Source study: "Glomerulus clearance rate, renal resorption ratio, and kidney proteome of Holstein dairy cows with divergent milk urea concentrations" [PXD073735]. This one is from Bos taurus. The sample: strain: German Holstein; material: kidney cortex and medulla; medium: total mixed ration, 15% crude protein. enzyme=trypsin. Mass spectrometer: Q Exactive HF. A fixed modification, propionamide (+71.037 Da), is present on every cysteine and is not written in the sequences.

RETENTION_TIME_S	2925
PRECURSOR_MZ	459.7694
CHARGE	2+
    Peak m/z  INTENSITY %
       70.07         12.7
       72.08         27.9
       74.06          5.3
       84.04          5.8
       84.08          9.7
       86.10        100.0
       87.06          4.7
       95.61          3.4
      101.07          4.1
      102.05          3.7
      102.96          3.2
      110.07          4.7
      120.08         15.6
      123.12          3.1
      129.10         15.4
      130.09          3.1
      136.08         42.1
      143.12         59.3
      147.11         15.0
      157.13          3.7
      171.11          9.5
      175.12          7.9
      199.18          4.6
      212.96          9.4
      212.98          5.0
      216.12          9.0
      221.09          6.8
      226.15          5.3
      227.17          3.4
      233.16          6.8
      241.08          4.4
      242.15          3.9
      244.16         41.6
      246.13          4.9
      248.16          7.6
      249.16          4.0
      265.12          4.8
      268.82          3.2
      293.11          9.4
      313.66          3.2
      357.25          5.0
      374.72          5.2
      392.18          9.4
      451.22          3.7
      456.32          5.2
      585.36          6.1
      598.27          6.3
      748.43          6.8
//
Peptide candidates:
- GLYEVIPK - 99%
Modifications: none
Share of listed intensity explained: 72%
Backbone bonds with an ion: 6 of 7
Species: Bos taurus
Fragment assignments:
* 147.11 = y1+
* 244.16 = y2+
* 357.25 = y3+
* 456.32 = y4+
* 585.36 = y5+
* 748.43 = y6+
* 374.72 = y6++
* 171.11 = b2+
* 129.10 = y1-H2O+
* 130.09 = y1-NH3+
* 226.15 = y2-H2O+
* 143.12 = a2+
* 265.12 = internal YE-CO
* 293.11 = internal YE
* 70.07 = imm P
* 72.08 = imm V
* 84.04 = imm E-H2O
* 84.08 = imm K-NH3
* 86.10 = imm L/I
* 102.05 = imm E
* 136.08 = imm Y